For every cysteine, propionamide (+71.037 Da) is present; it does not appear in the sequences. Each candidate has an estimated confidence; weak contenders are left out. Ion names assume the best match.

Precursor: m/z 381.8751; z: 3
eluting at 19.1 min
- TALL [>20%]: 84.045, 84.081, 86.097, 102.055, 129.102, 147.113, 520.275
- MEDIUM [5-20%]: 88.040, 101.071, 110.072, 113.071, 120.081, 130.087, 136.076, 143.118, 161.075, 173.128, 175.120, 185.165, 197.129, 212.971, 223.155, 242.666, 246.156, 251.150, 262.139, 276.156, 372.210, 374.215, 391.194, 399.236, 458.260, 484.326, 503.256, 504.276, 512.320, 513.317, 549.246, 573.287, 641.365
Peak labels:
m/z 84.045: immonium E-H2O
m/z 86.097: immonium L/I
m/z 101.071: immonium Q
m/z 102.055: immonium E
m/z 175.120: y1
m/z 246.156: y2
m/z 374.215: y3
m/z 399.236: b3
m/z 484.326: a4
m/z 503.256: y4
m/z 512.320: b4
m/z 641.365: b5
First choice: LRELEEQAR, confident
Mods: none
Calculated monoisotopic mass: 1142.6044 Da
Precursor mass error: -0.8 ppm
Backbone bonds with an ion: 6 of 8
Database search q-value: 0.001
Precursor neutral mass: 1142.603 Da
Order not fixed by the main ion series: L1-E3

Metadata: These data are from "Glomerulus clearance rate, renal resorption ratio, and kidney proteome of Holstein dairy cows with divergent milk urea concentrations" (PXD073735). Species of origin: Bos taurus. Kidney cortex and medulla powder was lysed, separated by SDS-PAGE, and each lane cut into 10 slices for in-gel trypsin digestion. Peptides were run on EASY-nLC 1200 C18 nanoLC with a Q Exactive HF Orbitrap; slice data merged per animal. Experimental condition: strain: German Holstein; material: kidney cortex and medulla; medium: total mixed ration, 15% crude protein. The enzyme used for digestion was trypsin. The instrument in this experiment was Q Exactive HF.